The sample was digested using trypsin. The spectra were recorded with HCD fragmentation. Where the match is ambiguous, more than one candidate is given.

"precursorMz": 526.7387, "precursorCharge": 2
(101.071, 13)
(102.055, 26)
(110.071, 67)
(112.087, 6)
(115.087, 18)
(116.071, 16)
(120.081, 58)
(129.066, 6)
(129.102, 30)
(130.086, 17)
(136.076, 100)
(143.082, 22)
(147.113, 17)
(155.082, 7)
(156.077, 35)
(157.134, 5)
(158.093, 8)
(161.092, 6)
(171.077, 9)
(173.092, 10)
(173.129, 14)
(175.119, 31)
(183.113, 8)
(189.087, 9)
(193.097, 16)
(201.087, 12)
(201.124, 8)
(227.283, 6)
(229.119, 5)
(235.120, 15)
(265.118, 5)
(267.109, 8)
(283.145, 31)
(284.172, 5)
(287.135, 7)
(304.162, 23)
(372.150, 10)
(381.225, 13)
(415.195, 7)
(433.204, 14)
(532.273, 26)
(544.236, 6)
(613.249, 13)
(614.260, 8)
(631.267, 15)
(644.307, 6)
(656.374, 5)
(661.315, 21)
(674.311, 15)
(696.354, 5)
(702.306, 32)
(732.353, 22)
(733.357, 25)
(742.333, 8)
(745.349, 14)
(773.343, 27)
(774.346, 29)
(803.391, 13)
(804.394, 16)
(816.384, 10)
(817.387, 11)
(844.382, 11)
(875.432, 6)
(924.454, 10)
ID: FYEGAISEH (prob. 35%) or PM[Oxidation]FDLEER (prob. 10%)
Precursor neutral mass: 1051.463 Da
Fragment ions, assuming the first:
immonium Y 136.076
immonium H 110.071
immonium F 120.081
y(1) 156.077
a(2) 283.145
immonium E 102.055
y(3) 372.150
y(2)-18 267.109
y(7) 742.333